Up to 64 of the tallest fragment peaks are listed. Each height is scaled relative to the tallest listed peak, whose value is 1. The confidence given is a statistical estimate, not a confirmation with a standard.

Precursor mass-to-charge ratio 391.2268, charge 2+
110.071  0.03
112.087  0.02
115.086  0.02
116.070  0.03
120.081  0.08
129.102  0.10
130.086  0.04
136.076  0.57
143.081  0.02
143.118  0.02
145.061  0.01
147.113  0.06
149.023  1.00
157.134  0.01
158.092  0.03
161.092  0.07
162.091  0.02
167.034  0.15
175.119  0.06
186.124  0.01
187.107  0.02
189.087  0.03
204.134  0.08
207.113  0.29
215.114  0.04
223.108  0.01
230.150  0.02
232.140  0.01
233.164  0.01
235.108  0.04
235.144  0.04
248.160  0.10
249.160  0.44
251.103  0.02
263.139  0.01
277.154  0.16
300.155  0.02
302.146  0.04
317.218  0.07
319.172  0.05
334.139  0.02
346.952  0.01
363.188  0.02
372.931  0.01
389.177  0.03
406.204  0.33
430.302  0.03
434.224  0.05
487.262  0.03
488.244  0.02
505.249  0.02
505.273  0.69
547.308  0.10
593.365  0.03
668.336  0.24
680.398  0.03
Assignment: TSYIIGK
Certainty: fairly confident
Elemental formula: C36H60N8O11 | Theoretical neutral mass: 780.4382 Da | Error: +1.1 ppm | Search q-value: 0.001 | Protein: Complement C3 (C3, P01027) | Position in protein: 1618-1624 | Species: Mus musculus | Order not fixed by the main ion series: none
Explained peaks: 147.113 = y1 | 204.134 = y2 | 317.218 = y3 | 430.302 = y4 | 593.365 = y5 | 680.398 = y6 | 189.087 = b2 | 129.102 = y1-H2O | 130.086 = y1-NH3 | 186.124 = y2-H2O | 187.107 = y2-NH3 | 334.139 = b3-H2O | 161.092 = a2 | 136.076 = Imm-Y

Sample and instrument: Sample from Mus musculus. Recorded for this sample: material: blood plasma. The digestion used trypsin. Spectra were acquired by HCD fragmentation.